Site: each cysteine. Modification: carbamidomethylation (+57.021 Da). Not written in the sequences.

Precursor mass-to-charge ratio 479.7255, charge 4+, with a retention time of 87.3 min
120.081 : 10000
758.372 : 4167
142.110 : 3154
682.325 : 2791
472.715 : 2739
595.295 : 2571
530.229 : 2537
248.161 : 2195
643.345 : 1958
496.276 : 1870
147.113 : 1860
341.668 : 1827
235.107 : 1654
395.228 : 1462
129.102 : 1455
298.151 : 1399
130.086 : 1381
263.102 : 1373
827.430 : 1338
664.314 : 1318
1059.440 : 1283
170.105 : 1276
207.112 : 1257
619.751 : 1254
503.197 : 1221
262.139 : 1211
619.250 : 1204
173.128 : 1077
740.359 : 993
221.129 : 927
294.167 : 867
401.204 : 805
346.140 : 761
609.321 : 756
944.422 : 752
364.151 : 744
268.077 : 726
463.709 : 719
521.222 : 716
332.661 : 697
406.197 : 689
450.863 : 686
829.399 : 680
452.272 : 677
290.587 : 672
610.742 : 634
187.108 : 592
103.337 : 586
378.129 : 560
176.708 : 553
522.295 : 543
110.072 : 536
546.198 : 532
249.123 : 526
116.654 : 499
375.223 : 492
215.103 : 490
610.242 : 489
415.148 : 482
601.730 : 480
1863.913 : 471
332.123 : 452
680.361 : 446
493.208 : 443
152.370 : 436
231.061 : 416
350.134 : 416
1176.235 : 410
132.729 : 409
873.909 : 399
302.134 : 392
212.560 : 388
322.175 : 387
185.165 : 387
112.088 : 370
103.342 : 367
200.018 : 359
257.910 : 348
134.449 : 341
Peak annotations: 147.113 [y1], 248.161 [y2], 395.228 [y3], 496.276 [y4], 643.345 [y5], 322.175 [y5^2], 758.372 [y6], 294.167 [b2], 595.295 [b5], 298.151 [b5^2], 682.325 [b6], 341.668 [b6^2], 829.399 [b7], 944.422 [b8], 472.715 [b8^2], 1059.440 [b9], 530.229 [b9^2], 129.102 [y1-H2O], 130.086 [y1-NH3], 740.359 [y6-H2O], 664.314 [b6-H2O], 332.661 [b6-H2O^2], 406.197 [b7-H2O^2], 463.709 [b8-H2O^2], 521.222 [b9-H2O^2], 187.108 [internal SV], 207.112 [internal SF-CO], 215.103 [internal VD], 221.129 [internal FT-CO], 231.061 [internal DD], 235.107 [internal SF], 249.123 [internal FT], 263.102 [internal FD], 302.134 [internal SVD], 332.123 [internal DSF-H2O], 346.140 [internal DFT-H2O], 350.134 [internal DSF], 364.151 [internal DFT], 378.129 [internal FDD], 110.072 [imm(H)], 112.088 [imm(R-NH3)], 120.081 [imm(F)]
Rank 1: RHSVDSFDDVDFTFTK
Estimated probability: 0.99
Theoretical neutral mass: 1914.8748 Da
Precursor mass error: -1.0 ppm
Cleavages seen: 12 of 15
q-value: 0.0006
Measured neutral mass: 1914.873 Da
Specificity: one end was not made by the enzyme

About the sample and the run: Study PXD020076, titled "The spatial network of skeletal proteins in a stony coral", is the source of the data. Sample: Stylophora pistillata. Proteolysis: trypsin. Instrument = Q Exactive HF.